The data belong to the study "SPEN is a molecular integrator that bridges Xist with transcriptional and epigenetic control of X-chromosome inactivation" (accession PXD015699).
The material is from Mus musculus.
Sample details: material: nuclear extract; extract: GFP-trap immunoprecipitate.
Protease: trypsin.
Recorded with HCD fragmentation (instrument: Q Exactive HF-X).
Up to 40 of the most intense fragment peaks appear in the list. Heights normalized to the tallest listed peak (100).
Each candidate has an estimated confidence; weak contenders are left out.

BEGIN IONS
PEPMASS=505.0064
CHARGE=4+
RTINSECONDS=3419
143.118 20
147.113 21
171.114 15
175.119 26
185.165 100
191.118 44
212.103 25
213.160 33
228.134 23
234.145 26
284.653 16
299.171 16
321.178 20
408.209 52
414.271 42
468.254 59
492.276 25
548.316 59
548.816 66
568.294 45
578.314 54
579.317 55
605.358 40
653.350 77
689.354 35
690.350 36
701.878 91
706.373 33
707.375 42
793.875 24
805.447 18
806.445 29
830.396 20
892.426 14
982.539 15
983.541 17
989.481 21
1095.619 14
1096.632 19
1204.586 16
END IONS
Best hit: LVAFGTSHGFGLFDHQQR
Match probability: 90%
PTMs: none | Chemical formula: C92H133N27O25 | Theoretical neutral mass: 2015.9966 Da | Error: -0.0 ppm | Cleavages seen: 6 of 17 | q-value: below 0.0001 | Protein's organism: Mus musculus | Measured neutral mass: 2015.996 Da | Stretches of unproven order: L1-V2, A3-F4, G5-H8, G9-L12, F13-D14, H15-Q17
Matched peaks:
185.165,a2+
568.294,y4+
213.160,b2+
175.119,y1+
793.875,y14++
830.396,y6+
284.653,y4++
1204.586,y10+
Probable co-eluting peptide: KKPAGPSVSELIVQAVSSSK, 4+, precursor 503.79. Ions: y1+ 147.113, y2+ 234.145, y3+ 321.178, y4+ 408.209, y6+ 578.314, y7+ 706.373, y8+ 805.447